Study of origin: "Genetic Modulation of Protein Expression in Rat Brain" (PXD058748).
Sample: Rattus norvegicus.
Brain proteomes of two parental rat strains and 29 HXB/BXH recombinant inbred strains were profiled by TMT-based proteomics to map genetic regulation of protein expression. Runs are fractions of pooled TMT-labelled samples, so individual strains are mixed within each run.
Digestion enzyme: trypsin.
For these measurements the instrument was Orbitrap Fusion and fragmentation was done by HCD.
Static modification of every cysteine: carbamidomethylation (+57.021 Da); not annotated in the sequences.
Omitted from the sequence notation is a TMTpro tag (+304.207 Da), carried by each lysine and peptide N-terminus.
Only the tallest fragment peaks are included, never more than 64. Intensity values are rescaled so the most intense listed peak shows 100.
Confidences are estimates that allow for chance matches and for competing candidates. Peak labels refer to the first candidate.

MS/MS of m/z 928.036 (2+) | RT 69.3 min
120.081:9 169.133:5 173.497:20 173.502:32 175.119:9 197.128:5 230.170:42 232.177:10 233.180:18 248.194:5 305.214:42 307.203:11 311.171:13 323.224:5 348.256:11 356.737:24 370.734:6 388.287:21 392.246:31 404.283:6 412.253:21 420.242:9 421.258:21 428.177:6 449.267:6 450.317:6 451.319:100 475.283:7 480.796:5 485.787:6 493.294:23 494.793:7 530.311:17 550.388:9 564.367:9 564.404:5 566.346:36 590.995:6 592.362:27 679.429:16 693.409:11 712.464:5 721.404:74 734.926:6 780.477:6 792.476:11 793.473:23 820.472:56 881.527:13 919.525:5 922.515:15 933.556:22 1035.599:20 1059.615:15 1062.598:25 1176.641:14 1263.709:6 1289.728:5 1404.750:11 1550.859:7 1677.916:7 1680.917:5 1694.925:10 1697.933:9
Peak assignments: 305.214 intact tag | 392.246 b(1) | 451.319 y(1) | 475.283 b(2)-H2O | 493.294 b(2) | 564.367 a(3) | 566.346 y(2) | 592.362 b(3) | 679.429 y(3) | 919.525 precursor-NH3++ | 1176.641 b(8) | 1263.709 y(8) | 1289.728 b(9) | 1404.750 b(10)
Matches:
#1 STVMPAWVIDK [0.99]
PTMs: only the fixed ones | Molecular formula: C73[13C]14H141N15[15N]4O22S | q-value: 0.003 | Source protein: Reticulon 4 interacting protein 1 (Rtn4ip1, A0ABK0LH61) | Organism: Rattus norvegicus | Precursor neutral mass: 1854.057 Da